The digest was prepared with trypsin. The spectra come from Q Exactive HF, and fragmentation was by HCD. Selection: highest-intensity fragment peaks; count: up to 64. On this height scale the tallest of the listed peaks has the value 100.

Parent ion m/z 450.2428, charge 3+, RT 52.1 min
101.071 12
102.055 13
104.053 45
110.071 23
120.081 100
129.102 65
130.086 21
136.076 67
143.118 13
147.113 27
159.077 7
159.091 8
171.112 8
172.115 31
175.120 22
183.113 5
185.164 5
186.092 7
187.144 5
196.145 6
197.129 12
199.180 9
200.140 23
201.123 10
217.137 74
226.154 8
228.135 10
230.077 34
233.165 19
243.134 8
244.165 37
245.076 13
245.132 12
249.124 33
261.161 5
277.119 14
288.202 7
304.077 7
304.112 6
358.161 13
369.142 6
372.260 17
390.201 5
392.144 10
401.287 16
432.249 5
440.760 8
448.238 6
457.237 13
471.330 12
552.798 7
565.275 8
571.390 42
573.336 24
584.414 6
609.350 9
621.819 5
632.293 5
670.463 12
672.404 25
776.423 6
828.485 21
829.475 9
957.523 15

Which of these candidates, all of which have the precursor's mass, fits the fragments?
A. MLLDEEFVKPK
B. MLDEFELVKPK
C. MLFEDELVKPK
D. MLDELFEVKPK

MLFEDELVKPK, candidate C.

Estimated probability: 0.99
Identified fragments:
imm E: 102.055
imm M: 104.053
imm F: 120.081
y1-18: 129.102
y1-17: 130.086
y1: 147.113
a2: 217.137
y2-18: 226.154
y2: 244.165
b2: 245.132
DEL internal: 358.161
y3: 372.260
LFE internal: 390.201
FED internal: 392.144
y4: 471.330
y9^2: 552.798
y5: 584.414
y10^2: 609.350
y7: 828.485
y8: 957.523